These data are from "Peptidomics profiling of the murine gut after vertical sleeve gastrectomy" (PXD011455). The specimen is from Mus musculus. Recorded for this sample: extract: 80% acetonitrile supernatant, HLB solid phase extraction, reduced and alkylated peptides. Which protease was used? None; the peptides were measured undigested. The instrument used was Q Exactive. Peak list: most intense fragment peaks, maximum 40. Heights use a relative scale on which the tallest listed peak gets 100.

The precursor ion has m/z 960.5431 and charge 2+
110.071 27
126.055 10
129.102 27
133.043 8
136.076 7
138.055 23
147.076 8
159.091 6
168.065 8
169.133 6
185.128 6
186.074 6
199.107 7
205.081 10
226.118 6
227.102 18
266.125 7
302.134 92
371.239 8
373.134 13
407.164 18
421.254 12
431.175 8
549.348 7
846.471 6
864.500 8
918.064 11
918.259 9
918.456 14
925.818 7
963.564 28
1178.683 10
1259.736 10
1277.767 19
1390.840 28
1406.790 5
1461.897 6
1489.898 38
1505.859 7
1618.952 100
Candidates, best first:
#1 ALVHKDTVVKSVIVEPEG 99%
PTMs: none
Chemical formula: C86H146N22O27
Error: -0.6 ppm
Matched intensity: 66%
Measured neutral mass: 1919.072 Da
Explained peaks: 110.07: imm. H; 185.13: b2; 199.11: int EP-CO; 205.08: y2; 227.10: int EP; 302.13: y3; 421.25: b4; 431.18: y4; 549.35: b5; 846.47: b8-H2O; 864.50: b8; 963.56: b9; 1178.68: b11; 1259.74: b12-H2O; 1277.77: b12; 1390.84: b13; 1489.90: b14; 1618.95: b15